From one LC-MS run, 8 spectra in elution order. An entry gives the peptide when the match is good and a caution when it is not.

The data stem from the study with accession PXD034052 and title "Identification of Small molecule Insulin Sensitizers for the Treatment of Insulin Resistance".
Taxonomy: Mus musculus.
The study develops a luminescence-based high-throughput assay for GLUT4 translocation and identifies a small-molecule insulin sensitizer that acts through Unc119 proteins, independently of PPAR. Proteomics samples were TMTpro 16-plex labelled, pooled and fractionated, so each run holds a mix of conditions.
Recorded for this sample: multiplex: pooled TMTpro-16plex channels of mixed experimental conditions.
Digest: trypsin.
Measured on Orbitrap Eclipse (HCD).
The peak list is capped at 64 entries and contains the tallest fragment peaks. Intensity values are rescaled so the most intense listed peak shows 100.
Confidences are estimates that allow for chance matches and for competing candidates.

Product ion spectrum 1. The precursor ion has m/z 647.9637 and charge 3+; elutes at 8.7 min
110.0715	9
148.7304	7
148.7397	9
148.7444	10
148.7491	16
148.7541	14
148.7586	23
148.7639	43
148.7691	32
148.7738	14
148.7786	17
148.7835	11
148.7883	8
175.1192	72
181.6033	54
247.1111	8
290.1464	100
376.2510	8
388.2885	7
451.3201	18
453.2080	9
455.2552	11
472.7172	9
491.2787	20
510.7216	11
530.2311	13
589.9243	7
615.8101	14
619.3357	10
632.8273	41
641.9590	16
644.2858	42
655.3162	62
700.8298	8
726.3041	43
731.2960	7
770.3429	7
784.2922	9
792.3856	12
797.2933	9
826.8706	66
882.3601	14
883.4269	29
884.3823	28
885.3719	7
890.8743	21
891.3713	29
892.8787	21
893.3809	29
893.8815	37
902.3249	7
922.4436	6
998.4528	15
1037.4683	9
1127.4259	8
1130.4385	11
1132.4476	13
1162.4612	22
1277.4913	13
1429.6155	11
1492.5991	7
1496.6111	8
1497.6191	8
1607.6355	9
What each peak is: -
Candidates, best first: unknown

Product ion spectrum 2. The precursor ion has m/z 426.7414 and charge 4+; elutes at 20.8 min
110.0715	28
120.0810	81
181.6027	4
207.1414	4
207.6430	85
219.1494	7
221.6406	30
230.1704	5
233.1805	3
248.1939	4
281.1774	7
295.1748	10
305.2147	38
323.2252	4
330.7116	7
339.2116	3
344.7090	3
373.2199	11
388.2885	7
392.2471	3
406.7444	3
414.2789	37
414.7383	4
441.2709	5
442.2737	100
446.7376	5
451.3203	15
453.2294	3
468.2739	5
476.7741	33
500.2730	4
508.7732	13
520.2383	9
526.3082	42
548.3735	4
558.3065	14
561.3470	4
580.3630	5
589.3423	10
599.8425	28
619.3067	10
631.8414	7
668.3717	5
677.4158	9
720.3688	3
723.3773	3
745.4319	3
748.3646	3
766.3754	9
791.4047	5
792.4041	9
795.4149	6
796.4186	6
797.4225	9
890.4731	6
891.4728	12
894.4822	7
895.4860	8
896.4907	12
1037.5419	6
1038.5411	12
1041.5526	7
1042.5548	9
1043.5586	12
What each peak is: -
Candidates, best first: unidentified

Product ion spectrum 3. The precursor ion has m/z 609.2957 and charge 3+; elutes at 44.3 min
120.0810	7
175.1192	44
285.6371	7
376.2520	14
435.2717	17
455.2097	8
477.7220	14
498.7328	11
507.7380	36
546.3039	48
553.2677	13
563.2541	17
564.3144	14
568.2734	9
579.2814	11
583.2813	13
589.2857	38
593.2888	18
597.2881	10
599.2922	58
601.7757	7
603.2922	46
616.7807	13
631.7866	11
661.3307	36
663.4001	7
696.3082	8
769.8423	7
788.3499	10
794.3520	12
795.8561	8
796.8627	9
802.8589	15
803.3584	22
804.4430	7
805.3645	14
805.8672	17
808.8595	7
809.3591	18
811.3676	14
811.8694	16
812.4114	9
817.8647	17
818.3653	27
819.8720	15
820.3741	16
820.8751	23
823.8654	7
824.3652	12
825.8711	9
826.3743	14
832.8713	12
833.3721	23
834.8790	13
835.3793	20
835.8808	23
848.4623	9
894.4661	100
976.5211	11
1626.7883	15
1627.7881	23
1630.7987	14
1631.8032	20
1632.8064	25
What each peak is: -
Candidates, best first: no peptide assigned

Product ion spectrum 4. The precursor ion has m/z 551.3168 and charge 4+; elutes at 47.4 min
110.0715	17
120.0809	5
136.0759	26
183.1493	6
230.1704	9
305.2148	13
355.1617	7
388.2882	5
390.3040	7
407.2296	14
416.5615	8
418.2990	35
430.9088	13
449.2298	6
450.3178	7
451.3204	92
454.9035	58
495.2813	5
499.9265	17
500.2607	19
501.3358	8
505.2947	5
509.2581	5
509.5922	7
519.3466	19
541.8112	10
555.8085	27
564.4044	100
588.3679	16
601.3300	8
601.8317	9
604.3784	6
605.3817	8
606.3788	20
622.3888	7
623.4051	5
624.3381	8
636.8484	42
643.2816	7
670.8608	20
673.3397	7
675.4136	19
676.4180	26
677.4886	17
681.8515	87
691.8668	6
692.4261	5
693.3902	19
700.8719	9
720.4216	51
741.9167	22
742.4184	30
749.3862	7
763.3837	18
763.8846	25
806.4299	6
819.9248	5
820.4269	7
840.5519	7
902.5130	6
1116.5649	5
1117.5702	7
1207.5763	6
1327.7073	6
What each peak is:
  451.3204 y1 +K[TMTpro]
  564.4044 y2 +L
  677.4886 y3 +I
  840.5519 y4 +Y
  601.3300 y7^2+ +SHD[Cation:Na]
  636.8484 y8^2+ +A
  693.3902 y9^2+ +L
  741.9167 y10^2+ +P
  418.2990 b1 +[TMTpro]-L
  519.3466 b2 +T
  606.3788 b3 +S
  720.4216 b4 +N
  681.8515 b10^2+
  763.3837 b11^2+ +Y
  819.9248 b12^2+ +I
  501.3358 b2-H2O
  588.3679 b3-H2O
  673.3397 b10-NH3^2+
  390.3040 a1
  692.4261 a4
  643.2816 internal-PLASHD[Cation:Na]
  110.0715 Imm-H
  136.0759 Imm-Y
  305.2148 tag ion
  601.8317 y7^2+ M+1
  742.4184 y10^2+ M+1
  763.8846 b11^2+ M+1
  820.4269 b12^2+ M+1
Candidates, best first:
#1 [TMTpro]-LTSNPLASHDYILK[TMTpro] and a sodium ion in place of a proton (+21.982 Da), position not fixed by the fragments, 0.90

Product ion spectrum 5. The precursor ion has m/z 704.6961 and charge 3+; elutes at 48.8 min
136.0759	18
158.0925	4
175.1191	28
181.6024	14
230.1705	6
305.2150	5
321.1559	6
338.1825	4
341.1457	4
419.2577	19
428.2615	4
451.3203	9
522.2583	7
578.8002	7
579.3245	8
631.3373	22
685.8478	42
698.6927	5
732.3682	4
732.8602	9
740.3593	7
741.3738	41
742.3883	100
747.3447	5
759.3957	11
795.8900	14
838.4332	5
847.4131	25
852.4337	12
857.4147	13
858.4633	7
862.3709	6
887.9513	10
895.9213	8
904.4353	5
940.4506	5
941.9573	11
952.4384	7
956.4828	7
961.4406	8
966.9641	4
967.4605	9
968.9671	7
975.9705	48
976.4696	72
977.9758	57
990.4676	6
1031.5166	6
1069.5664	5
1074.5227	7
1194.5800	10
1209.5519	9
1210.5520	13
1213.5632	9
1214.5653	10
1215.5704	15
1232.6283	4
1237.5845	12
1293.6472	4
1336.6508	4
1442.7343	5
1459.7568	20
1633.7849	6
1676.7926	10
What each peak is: -
Candidates, best first: unassigned

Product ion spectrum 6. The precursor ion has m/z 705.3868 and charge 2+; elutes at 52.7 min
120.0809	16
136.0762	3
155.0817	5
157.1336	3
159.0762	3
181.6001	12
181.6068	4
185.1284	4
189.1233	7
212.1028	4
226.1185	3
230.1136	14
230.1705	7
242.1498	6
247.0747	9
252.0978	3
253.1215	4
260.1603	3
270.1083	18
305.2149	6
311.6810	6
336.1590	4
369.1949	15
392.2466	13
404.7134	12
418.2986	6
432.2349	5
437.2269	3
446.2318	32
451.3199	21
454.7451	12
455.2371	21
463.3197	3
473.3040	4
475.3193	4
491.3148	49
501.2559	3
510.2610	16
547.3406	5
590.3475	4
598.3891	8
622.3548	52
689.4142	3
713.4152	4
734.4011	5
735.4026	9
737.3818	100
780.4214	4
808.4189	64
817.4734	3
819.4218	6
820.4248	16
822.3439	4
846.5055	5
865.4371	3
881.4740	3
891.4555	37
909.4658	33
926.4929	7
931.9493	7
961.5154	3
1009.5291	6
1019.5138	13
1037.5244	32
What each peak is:
  189.1233 y2 +GL
  260.1603 y3 +A
  392.2466 b1 +[TMTpro]-S
  491.3148 b2 +V
  622.3548 b3 +M
  737.3818 b4 +D
  808.4189 b5 +A
  909.4658 b6 +T
  1037.5244 b7 +Q
  242.1498 y3-H2O
  473.3040 b2-H2O
  891.4555 b6-H2O
  1019.5138 b7-H2O
  463.3197 a2
  780.4214 a5
  881.4740 a6
  1009.5291 a7
  157.1336 internal-IA-CO
  185.1284 internal-IA
  212.1028 internal-TQ-H2O
  230.1136 internal-TQ
  247.0747 internal-MD
  305.2149 tag ion
Candidates, best first:
#1 [TMTpro]-SVMDATQIAGL, 0.99
Modifications: a TMTpro tag on the N-terminus; Formula: C54[13C]7H105N13[15N]2O20S; Precursor mass error: +2.4 ppm; Bonds covered: 9 of 10; Peptide ends: one end was not made by the enzyme

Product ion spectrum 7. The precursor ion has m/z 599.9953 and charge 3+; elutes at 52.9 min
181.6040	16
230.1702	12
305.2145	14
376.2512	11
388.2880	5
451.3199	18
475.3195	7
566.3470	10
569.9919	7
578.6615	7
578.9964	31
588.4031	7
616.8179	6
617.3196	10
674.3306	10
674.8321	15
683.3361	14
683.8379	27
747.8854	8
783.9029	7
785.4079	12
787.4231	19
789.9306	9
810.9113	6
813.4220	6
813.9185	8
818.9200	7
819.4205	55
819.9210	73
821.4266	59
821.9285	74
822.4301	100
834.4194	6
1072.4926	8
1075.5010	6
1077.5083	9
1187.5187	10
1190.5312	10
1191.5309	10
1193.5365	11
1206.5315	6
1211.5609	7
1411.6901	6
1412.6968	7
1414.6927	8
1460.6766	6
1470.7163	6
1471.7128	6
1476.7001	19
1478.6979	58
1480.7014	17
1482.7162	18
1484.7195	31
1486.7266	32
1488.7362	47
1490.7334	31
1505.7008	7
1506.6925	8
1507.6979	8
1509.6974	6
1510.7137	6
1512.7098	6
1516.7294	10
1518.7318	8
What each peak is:
  451.3199 y1 +K[TMTpro]
  566.3470 y2 +D
  376.2512 b1 +[TMTpro]-A
  475.3195 b2 +V
  588.4031 b3 +L
  1193.5365 y7-NH3
  305.2145 tag ion
Candidates, best first:
#1 [TMTpro]-AVLFC[Carbamidomethyl]LSDDK[TMTpro], carrying a sodium ion in place of a proton (+21.982 Da) at an undetermined site, 0.30

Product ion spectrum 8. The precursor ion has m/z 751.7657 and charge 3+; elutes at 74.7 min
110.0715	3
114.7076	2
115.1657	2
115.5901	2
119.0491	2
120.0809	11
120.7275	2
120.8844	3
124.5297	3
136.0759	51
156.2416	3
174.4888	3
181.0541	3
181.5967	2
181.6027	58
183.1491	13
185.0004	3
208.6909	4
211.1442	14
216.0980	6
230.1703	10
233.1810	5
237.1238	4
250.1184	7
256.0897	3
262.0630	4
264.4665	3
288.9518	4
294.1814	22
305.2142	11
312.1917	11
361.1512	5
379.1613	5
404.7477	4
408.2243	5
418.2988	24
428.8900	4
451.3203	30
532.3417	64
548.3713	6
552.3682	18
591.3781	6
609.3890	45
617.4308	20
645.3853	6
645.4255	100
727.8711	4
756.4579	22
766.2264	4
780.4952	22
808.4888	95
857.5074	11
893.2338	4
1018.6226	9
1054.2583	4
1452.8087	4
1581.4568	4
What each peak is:
  451.3203 y1 +K[TMTpro]
  552.3682 y2 +T
  609.3890 y3 +G
  756.4579 y4 +F
  857.5074 y5 +T
  418.2988 b1 +[TMTpro]-I
  532.3417 b2 +N
  645.4255 b3 +L
  808.4888 b4 +Y
  1018.6226 b6 +PL
  591.3781 y3-H2O
  617.4308 a3
  780.4952 a4
  183.1491 internal-PL-CO
  211.1442 internal-PL
  216.0980 internal-TN
  294.1814 internal-PLT-H2O
  312.1917 internal-PLT
  361.1512 internal-TNY-H2O
  379.1613 internal-TNY
  120.0809 Imm-F
  136.0759 Imm-Y
  305.2142 tag ion
Candidates, best first:
#1 [TMTpro]-INLYPLTNYTFGTK[TMTpro], 0.99
Modifications: a TMTpro tag on the N-terminus and a TMTpro tag on K14; Formula: C94[13C]14H167N19[15N]4O28; Precursor mass error: +2.2 ppm; Bonds covered: 10 of 13; Peptide ends: one end was not made by the enzyme